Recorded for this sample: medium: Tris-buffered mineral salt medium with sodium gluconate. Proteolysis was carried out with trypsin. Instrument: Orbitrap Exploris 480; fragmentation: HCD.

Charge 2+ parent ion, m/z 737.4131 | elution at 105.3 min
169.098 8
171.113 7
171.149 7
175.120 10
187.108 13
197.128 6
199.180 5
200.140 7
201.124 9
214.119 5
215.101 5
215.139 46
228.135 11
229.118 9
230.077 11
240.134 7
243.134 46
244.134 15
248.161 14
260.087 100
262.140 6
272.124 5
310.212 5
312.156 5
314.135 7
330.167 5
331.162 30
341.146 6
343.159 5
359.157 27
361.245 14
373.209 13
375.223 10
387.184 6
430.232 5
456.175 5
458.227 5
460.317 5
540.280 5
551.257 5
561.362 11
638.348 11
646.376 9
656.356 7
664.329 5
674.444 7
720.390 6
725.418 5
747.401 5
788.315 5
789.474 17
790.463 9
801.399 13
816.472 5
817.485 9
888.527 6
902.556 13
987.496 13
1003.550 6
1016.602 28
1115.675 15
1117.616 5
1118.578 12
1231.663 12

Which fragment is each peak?
y2 +TK at 248.161; y3 +I at 361.245; y4 +V at 460.317; y5 +T at 561.362; y6 +I at 674.444; y7 +D at 789.474; y8 +L at 902.556; y9 +N at 1016.602; y10 +V at 1115.675; b3 +SGD at 260.087; b4 +V at 359.157; b5 +V at 458.227; b4-18 at 341.146; a4 at 331.162; a5 at 430.232; internal GDV at 272.124; internal DIT-18 at 312.156; internal DIT at 330.167

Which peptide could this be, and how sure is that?
1. SGDVVNLDITVITK [99%]

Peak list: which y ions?
y2, y3, y4, y5, y6, y7, y8, y9 and y10.

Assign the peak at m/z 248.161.
The annotation at m/z 248.161 is y2, which stands for the last 2 residues (TK), charge 1+.

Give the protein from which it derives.
Methionine aminopeptidase (map, Q1LNF9), residues 94 to 107.